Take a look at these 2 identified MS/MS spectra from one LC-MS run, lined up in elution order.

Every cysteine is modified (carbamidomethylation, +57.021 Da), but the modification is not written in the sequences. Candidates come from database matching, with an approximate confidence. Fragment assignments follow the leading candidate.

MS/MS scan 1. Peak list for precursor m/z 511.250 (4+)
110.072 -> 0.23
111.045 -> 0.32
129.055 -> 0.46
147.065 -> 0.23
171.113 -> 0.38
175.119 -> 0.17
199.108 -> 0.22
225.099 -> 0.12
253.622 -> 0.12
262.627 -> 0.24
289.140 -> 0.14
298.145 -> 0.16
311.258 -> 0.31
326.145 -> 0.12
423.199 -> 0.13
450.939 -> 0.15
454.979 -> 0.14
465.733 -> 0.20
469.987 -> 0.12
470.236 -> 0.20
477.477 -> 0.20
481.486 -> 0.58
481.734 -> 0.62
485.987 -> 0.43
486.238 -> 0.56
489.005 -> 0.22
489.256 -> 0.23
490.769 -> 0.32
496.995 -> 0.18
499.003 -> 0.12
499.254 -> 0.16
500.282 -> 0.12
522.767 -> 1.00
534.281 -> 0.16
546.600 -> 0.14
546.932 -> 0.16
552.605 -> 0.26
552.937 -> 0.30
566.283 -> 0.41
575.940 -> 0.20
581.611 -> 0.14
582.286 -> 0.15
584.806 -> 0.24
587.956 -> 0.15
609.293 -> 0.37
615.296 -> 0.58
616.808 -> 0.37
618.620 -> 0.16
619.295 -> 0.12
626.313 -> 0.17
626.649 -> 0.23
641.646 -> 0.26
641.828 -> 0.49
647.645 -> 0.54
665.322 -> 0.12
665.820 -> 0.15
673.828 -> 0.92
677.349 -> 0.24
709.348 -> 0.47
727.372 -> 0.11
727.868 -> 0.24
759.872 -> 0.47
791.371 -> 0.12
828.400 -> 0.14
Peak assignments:
m/z 175.119: y1
m/z 791.371: y7
m/z 522.767: y9(2+)
m/z 566.283: y10(2+)
m/z 616.808: y11(2+)
m/z 673.828: y12(2+)
m/z 709.348: y13(2+)
m/z 759.872: y14(2+)
m/z 828.400: y15(2+)
m/z 552.605: y15(3+)
m/z 581.611: y16(3+)
m/z 615.296: y17(3+)
m/z 647.645: y18(3+)
m/z 485.987: y18(4+)
m/z 199.108: b2
m/z 262.627: b5(2+)
m/z 626.313: b12(2+)
m/z 727.372: y7-CH4SO
m/z 490.769: y9-CH4SO(2+)
m/z 534.281: y10-CH4SO(2+)
m/z 584.806: y11-CH4SO(2+)
m/z 641.828: y12-CH4SO(2+)
m/z 665.322: y12-NH3(2+)
m/z 677.349: y13-CH4SO(2+)
m/z 727.868: y14-CH4SO(2+)
m/z 253.622: b5-H2O(2+)
m/z 171.113: a2
m/z 225.099: SH internal
m/z 326.145: TSH internal
m/z 423.199: PTSH internal
m/z 110.072: immonium H
m/z 486.238: y18(4+) M+1
m/z 552.937: y15(3+) M+1
m/z 665.820: y12-NH3(2+) M+1
Suggested sequence: TPTSHTANTSPRPVSGM(+15.99)ER (almost certain, 99%)

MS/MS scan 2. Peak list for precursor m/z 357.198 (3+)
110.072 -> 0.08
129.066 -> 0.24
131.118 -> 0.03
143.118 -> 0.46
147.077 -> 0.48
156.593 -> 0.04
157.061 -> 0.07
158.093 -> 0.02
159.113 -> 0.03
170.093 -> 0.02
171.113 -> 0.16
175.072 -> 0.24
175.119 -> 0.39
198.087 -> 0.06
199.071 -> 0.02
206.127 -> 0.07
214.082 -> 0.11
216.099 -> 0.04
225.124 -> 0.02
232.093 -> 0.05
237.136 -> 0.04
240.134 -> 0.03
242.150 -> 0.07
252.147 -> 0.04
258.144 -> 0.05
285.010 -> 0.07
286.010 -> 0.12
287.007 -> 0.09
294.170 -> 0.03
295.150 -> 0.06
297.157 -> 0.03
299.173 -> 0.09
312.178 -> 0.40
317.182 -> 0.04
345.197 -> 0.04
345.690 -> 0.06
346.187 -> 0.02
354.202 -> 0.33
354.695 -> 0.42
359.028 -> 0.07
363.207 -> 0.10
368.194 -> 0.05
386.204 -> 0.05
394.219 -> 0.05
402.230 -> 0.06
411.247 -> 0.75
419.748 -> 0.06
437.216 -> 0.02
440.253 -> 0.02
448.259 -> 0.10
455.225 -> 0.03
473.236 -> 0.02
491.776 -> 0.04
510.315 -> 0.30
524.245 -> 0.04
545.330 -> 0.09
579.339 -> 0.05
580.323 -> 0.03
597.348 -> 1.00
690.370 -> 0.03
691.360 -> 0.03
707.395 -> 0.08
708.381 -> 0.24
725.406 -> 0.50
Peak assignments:
m/z 175.119: y1
m/z 312.178: y2
m/z 156.593: y2(2+)
m/z 411.247: y3
m/z 206.127: y3(2+)
m/z 510.315: y4
m/z 597.348: y5
m/z 299.173: y5(2+)
m/z 725.406: y6
m/z 363.207: y6(2+)
m/z 419.748: y7(2+)
m/z 448.259: y8(2+)
m/z 491.776: y9(2+)
m/z 175.072: b2
m/z 232.093: b3
m/z 473.236: b5
m/z 158.093: y1-NH3
m/z 294.170: y2-H2O
m/z 295.150: y2-NH3
m/z 394.219: y3-NH3
m/z 579.339: y5-H2O
m/z 580.323: y5-NH3
m/z 707.395: y6-H2O
m/z 708.381: y6-NH3
m/z 354.202: y6-H2O(2+)
m/z 354.695: y6-NH3(2+)
m/z 157.061: b2-H2O
m/z 214.082: b3-H2O
m/z 455.225: b5-H2O
m/z 147.077: a2
m/z 143.118: GL-CO internal
m/z 171.113: GL internal
m/z 198.087: QS-H2O internal
m/z 216.099: QS internal
m/z 237.136: VH internal
m/z 240.134: SGL-H2O internal
m/z 242.150: LQ internal
m/z 258.144: SGL internal
m/z 386.204: SGLQ internal
m/z 110.072: immonium H
Suggested sequence: SSGLQSVVHR (almost certain, 99%)

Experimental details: The biological source of the sample is Homo sapiens. Peptides were fragmented with HCD.